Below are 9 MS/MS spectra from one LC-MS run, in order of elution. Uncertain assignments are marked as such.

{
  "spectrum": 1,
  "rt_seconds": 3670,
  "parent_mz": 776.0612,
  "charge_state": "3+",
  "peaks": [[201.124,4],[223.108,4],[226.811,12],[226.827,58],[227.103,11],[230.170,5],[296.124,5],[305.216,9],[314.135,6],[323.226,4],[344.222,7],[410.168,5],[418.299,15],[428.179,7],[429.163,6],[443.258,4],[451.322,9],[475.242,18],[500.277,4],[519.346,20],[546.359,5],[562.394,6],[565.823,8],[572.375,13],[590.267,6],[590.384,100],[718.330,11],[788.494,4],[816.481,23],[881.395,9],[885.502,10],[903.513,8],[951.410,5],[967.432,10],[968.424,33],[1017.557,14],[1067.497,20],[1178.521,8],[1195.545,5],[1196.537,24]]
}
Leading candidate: [+304.2071]-LTAPESNLEVSYQN[+0.9840]YHR (confidence 0.98)
Precursor error: +2.4 ppm
Intensity explained: 70%
Cleavages seen: 13 of 16
Order taken from the database: P4-E5, Y15-R17
Fragment matches: 227.103 int PE, 296.124 int PES-H2O, 305.216 cleaved tag, 314.135 int PES, 418.299 b1, 428.179 int PESN, 475.242 y3, 519.346 b2, 562.394 a3, 572.375 b3-H2O, 590.267 y4, 590.384 b3, 718.330 y5, 816.481 b5, 881.395 y6, 885.502 b6-H2O, 903.513 b6, 968.424 y7, 1017.557 b7, 1067.497 y8, 1178.521 y9-H2O, 1196.537 y9

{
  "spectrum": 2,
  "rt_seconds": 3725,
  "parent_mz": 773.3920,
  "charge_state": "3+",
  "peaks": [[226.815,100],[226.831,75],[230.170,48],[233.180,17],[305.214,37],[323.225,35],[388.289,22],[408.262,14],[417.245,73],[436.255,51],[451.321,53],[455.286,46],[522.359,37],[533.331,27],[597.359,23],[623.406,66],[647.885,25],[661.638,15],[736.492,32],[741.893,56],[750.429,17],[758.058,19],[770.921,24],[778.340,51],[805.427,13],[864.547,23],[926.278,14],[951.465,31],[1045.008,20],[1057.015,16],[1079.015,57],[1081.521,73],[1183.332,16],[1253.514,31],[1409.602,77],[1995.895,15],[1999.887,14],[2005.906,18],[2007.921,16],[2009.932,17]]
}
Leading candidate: [+304.2071]-GK[+304.2071]DGVGATMDS[+27.9949]MDLER (confidence 0.40)
Fragment matches: 305.214 cleaved tag, 417.245 y3, 455.286 b3++, 533.331 b5++, 597.359 b7++, 647.885 b8++, 770.921 b10++, 778.340 y6, 951.465 b13++, 1253.514 y11, 1409.602 y13

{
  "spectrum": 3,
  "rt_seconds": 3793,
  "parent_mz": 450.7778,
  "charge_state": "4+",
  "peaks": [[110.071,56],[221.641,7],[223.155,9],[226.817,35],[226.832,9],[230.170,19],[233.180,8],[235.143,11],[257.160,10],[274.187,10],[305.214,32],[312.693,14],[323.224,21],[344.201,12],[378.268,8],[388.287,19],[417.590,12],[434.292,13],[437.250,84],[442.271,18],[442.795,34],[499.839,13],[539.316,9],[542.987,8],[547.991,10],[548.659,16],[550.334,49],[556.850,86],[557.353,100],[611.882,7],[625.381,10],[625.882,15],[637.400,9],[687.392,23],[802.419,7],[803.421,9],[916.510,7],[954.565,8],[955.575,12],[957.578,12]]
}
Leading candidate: [+304.2071]-FK[+304.2071]LDHIYVR picked at isotope +1 (confidence 0.99)
Intensity explained: 63%
Cleavages seen: 6 of 8
From protein: Endonuclease/exonuclease/phosphatase domain-containing protein (Bd3586, Q6MHG0)
Position in protein: 232-240
Order taken from the database: F1-K2, V8-R9
Fragment matches: 110.071 Imm-H, 257.160 y2-NH3, 274.187 y2, 305.214 cleaved tag, 344.201 y5++, 437.250 y3, 442.795 b2++, 550.334 y4, 556.850 b4++, 557.353 b4++ isotope, 625.381 b5++, 625.882 b5++ isotope, 687.392 y5, 802.419 y6, 803.421 y6 isotope

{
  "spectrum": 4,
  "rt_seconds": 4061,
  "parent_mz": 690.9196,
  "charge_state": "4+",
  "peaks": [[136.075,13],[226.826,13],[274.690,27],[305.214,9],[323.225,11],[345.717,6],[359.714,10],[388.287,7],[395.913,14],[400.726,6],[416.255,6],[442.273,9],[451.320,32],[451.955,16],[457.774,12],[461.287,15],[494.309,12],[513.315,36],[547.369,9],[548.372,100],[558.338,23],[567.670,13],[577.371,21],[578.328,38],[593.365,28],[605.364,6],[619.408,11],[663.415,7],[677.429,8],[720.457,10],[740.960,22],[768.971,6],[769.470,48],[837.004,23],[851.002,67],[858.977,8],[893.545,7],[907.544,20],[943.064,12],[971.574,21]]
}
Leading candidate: [+304.2071]-EHVT[-18.0106]K[+304.2071]PVVGYIAGVTAPK[+304.2071] (confidence 0.55) / [+304.2071]-E[-18.0106]HVTK[+304.2071]PVVGYIAGVTAPK[+304.2071] (confidence 0.35)
The fragments leave the site open.
Fragment matches under the best match: 136.075 Imm-Y, 274.690 y2++, 305.214 cleaved tag, 395.913 b5+++, 451.320 y1, 461.287 b7+++, 494.309 b8+++, 513.315 b9+++, 548.372 y2, 567.670 b10+++, 593.365 b5++, 605.364 b11+++, 619.408 y3, 720.457 y4, 740.960 b8++, 769.470 b9++, 851.002 b10++, 907.544 b11++, 943.064 b12++, 971.574 b13++

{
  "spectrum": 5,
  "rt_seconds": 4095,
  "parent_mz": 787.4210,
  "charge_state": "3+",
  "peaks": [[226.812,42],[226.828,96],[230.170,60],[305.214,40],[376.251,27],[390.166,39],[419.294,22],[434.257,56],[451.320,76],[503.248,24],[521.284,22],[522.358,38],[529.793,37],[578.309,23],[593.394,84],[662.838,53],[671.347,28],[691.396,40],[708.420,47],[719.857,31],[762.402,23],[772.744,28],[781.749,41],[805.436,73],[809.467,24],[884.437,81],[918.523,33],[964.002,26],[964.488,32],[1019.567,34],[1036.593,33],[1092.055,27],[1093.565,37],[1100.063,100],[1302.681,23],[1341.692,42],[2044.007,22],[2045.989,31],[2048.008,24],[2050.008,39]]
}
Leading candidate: [+304.2071]-ESGLNITPADNLTDAAK[+304.2071] + a sodium ion in place of a proton (+21.982 Da) (site open) (confidence 0.90)
From protein: Succinate--CoA ligase [ADP-forming] subunit beta (sucC, Q6MGW1)
Position in protein: 363-379
Fragment matches: 305.214 cleaved tag, 434.257 b1, 451.320 y1, 521.284 b2, 522.358 y2, 578.309 b3, 593.394 y3, 662.838 y10-NH3++, 671.347 y10++, 691.396 b4, 708.420 y4, 781.749 parent-NH3+++, 805.436 b5, 809.467 y5, 918.523 b6, 964.002 y16++, 1019.567 b7, 1036.593 y7, 1341.692 y10

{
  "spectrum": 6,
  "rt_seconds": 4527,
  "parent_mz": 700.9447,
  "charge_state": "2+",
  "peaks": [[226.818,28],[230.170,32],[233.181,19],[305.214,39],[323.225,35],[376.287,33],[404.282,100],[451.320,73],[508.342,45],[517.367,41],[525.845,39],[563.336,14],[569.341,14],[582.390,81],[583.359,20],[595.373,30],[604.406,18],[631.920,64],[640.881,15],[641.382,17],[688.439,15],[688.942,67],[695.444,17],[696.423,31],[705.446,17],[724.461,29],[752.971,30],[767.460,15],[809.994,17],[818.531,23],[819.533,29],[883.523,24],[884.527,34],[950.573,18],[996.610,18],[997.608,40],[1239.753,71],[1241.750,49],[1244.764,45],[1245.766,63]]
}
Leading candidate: [+304.2071]-VISTLMK[+304.2071] picked at isotope +1 (confidence 0.99)
Intensity explained: 35%
Cleavages seen: 5 of 6
From protein: Uncharacterized protein (Bd2871, Q6MJB0)
Position in protein: 106-112
Order taken from the database: S3-T4
Fragment matches: 305.214 cleaved tag, 376.287 a1, 404.282 b1, 451.320 y1, 517.367 b2, 695.444 y3, 705.446 b4, 818.531 b5, 819.533 b5 isotope, 883.523 y5, 884.527 y5 isotope, 996.610 y6, 997.608 y6 isotope

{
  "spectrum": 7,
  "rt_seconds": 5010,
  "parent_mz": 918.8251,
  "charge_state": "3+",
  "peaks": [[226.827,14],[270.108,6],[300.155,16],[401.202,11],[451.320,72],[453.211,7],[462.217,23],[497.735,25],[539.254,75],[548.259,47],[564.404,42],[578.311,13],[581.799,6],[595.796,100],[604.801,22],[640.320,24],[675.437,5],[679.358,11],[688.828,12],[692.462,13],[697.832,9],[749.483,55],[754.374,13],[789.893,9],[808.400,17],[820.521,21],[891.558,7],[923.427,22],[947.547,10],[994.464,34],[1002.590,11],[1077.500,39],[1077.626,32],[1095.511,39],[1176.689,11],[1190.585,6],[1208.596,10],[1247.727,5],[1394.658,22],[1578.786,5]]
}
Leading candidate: [+304.2071]-SGETEDATIADLAVGT[+27.9949]AAGQIK[+304.2071] (confidence 0.90)
Precursor error: -1.6 ppm
Intensity explained: 56%
Cleavages seen: 17 of 21
Order taken from the database: S1-E3, A10-D11, G15-T16
Fragment matches: 300.155 int IAD, 401.202 int DATI, 451.320 y1, 564.404 y2, 578.311 b3, 675.437 y3-NH3, 679.358 b4, 692.462 y3, 749.483 y4, 808.400 b5, 820.521 y5, 891.558 y6, 923.427 b6, 994.464 b7, 1002.590 y7-H2O, 1077.500 b8-H2O, 1077.626 y8, 1095.511 b8, 1176.689 y9, 1190.585 b9-H2O, 1208.596 b9, 1247.727 y10, 1394.658 b11, 1578.786 b13

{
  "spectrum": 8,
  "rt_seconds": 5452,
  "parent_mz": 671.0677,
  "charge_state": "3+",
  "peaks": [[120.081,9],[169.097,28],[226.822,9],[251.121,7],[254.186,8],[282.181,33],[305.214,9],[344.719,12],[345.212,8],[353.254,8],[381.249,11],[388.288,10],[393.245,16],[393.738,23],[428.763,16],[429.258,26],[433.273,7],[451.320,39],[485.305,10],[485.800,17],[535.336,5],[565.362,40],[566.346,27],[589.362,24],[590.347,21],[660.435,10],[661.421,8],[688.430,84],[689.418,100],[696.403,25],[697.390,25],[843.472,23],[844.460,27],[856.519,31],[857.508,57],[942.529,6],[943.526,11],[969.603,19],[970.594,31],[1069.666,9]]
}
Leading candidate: [+304.2071]-QVGVPALVVFMN[+0.9840]K[+304.2071] (confidence 0.35) / [+304.2071]-Q[+0.9840]VGVPALVVFMNK[+304.2071] (confidence 0.15)
The fragments leave the site open.
Fragment matches under the best match: 120.081 Imm-F, 282.181 int PAL, 305.214 cleaved tag, 381.249 int VPAL, 433.273 b1, 451.320 y1, 566.346 y2, 589.362 b3, 660.435 a4, 688.430 b4, 697.390 y3, 844.460 y4, 856.519 b6, 943.526 y5, 969.603 b7

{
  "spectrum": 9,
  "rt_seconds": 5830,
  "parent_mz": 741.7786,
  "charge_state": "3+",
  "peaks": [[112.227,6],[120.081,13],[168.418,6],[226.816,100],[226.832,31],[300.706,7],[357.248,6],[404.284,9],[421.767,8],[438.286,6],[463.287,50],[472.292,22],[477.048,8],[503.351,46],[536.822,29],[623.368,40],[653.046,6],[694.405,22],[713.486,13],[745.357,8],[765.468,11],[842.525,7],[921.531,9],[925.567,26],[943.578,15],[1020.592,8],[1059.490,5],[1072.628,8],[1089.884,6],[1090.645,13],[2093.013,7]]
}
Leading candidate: [+304.2071]-VVPLETFIVNLAGS[+27.9949]K[+304.2071] (confidence 0.90)
Precursor error: -1.4 ppm
Intensity explained: 42%
Cleavages seen: 10 of 14
Order taken from the database: P3-L4, N10-L11, G13-K15
Fragment matches: 120.081 Imm-F, 404.284 b1, 503.351 b2, 623.368 y3, 694.405 y4, 713.486 b4, 842.525 b5, 921.531 y6, 925.567 b6-H2O, 943.578 b6, 1020.592 y7, 1072.628 b7-H2O, 1090.645 b7

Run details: The peptides result from digestion with trypsin. Mass spectrometer: Orbitrap Fusion Lumos.